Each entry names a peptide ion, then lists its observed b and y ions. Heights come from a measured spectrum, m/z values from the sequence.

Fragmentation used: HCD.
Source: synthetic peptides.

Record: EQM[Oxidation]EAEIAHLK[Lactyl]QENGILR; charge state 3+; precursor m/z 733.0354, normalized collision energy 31
175.119 67 "y1",
258.108 23 "b2",
288.203 20 "y2",
401.287 4 "y3",
405.144 6 "b3",
458.309 7 "y4",
534.186 3 "b4",
571.830 8 "y9²⁺",
572.352 30 "y5",
584.769 3 "b10²⁺",
640.359 62 "y10²⁺",
675.878 35 "y11²⁺",
701.394 9 "y6",
732.420 62 "y12²⁺",
796.941 48 "y13²⁺",
829.453 40 "y7",
832.460 100 "y14²⁺",
896.981 30 "y15²⁺",
970.499 7 "y16²⁺",
1011.994 3 "b17²⁺",
1029.569 41 "y8",
1142.653 36 "y9",
1279.712 8 "y10",
1350.749 7 "y11",
1368.646 2 "b11",
1909.896 2 "b16"

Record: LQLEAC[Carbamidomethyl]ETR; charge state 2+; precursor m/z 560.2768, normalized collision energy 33
175.119 14 "y1",
242.150 41 "b2",
276.167 10 "y2",
355.234 3 "b3",
405.209 3 "y3",
565.240 9 "y4",
636.277 29 "y5",
765.320 36 "y6",
878.404 100 "y7",
1006.462 4 "y8"

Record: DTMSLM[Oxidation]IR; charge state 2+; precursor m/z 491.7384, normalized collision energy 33
175.119 23 "y1",
217.082 43 "b2",
288.203 12 "y2",
435.154 2 "b4",
435.238 16 "y3",
548.323 30 "y4",
635.354 100 "y5",
766.395 46 "y6"

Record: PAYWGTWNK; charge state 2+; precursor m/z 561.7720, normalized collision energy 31
147.113 41 "y1",
169.097 100 "b2",
261.156 29 "y2",
332.160 38 "b3",
447.235 24 "y3",
477.727 1 "y7²⁺",
513.246 4 "y8²⁺",
548.283 9 "y4",
575.261 3 "b5",
605.304 45 "y5",
791.383 42 "y6",
862.388 2 "b7",
954.447 53 "y7",
976.431 1 "b8",
1025.484 34 "y8"

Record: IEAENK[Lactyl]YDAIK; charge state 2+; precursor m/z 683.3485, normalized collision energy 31
147.113 85 "y1",
243.134 100 "b2",
260.197 22 "y2",
305.166 5 "y5²⁺",
314.171 33 "b3",
331.234 11 "y3",
446.261 25 "y4",
462.245 9 "y7²⁺",
562.285 5 "y9²⁺",
609.324 48 "y5",
757.373 9 "b6",
809.440 23 "y6",
920.436 2 "b7",
923.483 30 "y7",
1035.463 6 "b8",
1052.526 60 "y8",
1106.500 6 "b9",
1123.563 67 "y9",
1252.606 14 "y10"

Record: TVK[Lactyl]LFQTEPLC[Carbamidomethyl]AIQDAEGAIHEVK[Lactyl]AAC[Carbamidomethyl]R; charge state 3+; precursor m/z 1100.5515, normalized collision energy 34
175.119 30 "y1",
201.123 31 "b2",
401.239 100 "b3",
706.851 11 "y12²⁺",
1312.157 32 "b23²⁺"

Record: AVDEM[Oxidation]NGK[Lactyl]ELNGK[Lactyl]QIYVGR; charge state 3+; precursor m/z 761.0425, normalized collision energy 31
171.113 18 "b2",
175.119 25 "y1",
232.140 78 "y2",
247.640 2 "y4²⁺",
286.140 17 "b3",
331.209 37 "y3",
415.182 7 "b4",
467.203 5 "b8²⁺",
468.269 10 "y7²⁺",
494.272 100 "y4",
531.724 1 "b9²⁺",
553.801 3 "y9²⁺",
562.218 8 "b5",
588.266 1 "b10²⁺",
607.356 67 "y5",
610.343 3 "y10²⁺",
673.798 1 "b12²⁺",
676.261 8 "b6",
733.282 9 "b7",
735.415 86 "y6",
773.856 1 "b13²⁺",
774.923 1 "y12²⁺",
803.433 1 "y13²⁺",
894.428 1 "b15²⁺",
933.398 13 "b8",
935.531 14 "y7",
992.552 34 "y8",
1025.494 2 "b17²⁺",
1062.441 11 "b9",
1106.595 32 "y9",
1175.525 5 "b10",
1219.679 3 "y10",
1289.568 1 "b11",
1346.589 12 "b12",
1348.722 2 "y11",
1546.705 1 "b13",
1605.859 1 "y13"